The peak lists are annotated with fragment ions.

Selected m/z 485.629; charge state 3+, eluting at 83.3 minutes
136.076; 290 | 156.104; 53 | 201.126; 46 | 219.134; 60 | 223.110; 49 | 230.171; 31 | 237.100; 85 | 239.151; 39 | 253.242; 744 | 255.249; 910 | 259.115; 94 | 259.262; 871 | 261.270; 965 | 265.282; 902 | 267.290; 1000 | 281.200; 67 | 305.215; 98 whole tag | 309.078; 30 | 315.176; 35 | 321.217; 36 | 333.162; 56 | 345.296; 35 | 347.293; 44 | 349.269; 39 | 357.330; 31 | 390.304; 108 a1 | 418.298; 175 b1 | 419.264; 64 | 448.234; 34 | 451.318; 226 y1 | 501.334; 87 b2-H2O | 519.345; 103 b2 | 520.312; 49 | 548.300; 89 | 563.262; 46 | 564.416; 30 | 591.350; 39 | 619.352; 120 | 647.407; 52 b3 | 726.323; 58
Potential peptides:
1. (tmtpro)-ITQEDIK(tmtpro) 90%
Elemental formula: C52[13C]14H113N11[15N]4O20; Intensity explained: 11%; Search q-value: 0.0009; Neutral mass: 1453.865 Da

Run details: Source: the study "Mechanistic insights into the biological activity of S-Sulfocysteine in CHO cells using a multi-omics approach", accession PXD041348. Organism(s): Cricetulus griseus. Sample conditions: run type: fraction series; strain: CHO-K1 GS; material: cells; extract: tryptic peptides, high pH reversed-phase fraction; fraction: fraction 2. Enzyme: trypsin. Acquired on timsTOF Pro.